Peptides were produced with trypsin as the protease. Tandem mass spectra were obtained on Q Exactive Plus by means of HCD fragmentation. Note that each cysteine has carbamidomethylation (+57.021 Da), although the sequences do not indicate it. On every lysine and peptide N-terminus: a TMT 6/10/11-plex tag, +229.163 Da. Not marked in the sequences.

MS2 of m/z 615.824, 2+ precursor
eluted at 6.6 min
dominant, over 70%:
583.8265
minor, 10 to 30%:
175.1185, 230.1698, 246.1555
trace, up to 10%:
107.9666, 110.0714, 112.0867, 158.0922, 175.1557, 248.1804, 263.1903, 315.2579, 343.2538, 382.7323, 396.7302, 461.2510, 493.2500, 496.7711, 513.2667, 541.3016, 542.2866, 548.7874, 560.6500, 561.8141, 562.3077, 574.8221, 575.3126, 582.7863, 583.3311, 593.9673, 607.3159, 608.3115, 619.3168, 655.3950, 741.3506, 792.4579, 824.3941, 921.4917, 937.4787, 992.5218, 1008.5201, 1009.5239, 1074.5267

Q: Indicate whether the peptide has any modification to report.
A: Yes, this peptide carries oxidation on M2.

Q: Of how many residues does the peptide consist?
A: A total of 8 residues.

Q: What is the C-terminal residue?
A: Arginine, R.

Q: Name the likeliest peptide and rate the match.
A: LM(ox)QTHEAR
Confidence in the match: 99%

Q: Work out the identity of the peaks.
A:
110.0714 H immonium
112.0867 R-NH3 immonium
158.0922 y1-NH3
175.1185 y1
230.1698 cleaved tag
246.1555 y2
315.2579 a1
343.2538 b1
493.2500 b6++
583.8265 prec-CH4SO++
607.3159 prec-NH3++
655.3950 b4-CH4SO
792.4579 b5-CH4SO
824.3941 y7-CH4SO
921.4917 b6-CH4SO

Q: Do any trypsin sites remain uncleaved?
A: None present.

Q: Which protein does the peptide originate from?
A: Aminopeptidase P family protein (D0Y83_04240, A0A5P6N981), residues 2 to 9 (not unique: other genes encoding it, 1).